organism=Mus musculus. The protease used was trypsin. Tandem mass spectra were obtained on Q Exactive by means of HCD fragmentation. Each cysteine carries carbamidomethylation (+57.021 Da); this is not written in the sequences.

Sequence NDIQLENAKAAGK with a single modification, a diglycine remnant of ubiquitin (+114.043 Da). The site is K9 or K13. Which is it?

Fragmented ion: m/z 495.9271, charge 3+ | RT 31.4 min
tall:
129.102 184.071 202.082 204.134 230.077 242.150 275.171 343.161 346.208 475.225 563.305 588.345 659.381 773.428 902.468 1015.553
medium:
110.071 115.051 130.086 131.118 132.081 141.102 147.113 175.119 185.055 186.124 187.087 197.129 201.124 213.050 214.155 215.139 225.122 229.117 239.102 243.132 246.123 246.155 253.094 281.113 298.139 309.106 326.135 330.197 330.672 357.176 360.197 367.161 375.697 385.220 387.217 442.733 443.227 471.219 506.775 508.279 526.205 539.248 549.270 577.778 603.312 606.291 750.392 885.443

Localization to K9 is in line with y(2) at 204.134, y(3) at 275.171 and y(4) at 346.208; localization to K13 is not. The residue carrying it is K9: NDIQLENAK[+114.0429]AAGK.

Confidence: almost certain
Labelled peaks: 147.113 -> y(1) +K, 204.134 -> y(2) +G, 275.171 -> y(3) +A, 346.208 -> y(4) +A, 588.345 -> y(5) +K[+114.0429], 659.381 -> y(6) +A, 330.197 -> y(6)^2, 773.428 -> y(7) +N, 387.217 -> y(7)^2, 902.468 -> y(8) +E, 1015.553 -> y(9) +L, 508.279 -> y(9)^2, 230.077 -> b(2) +ND, 343.161 -> b(3) +I, 471.219 -> b(4) +Q, 129.102 -> y(1)-18, 130.086 -> y(1)-17, 186.124 -> y(2)-18, 885.443 -> y(8)-17, 442.733 -> y(8)-18^2, 443.227 -> y(8)-17^2, 563.305 -> y(10)-18^2, 213.050 -> b(2)-17, 326.135 -> b(3)-17, 202.082 -> a(2), 201.124 -> internal-DI-28, 214.155 -> internal-IQ-28, 215.139 -> internal-LE-28, 225.122 -> internal-LE-18, 229.117 -> internal-DI, 242.150 -> internal-IQ, 243.132 -> internal-LE, 357.176 -> internal-DIQ, 385.220 -> internal-AK[+114.0429]A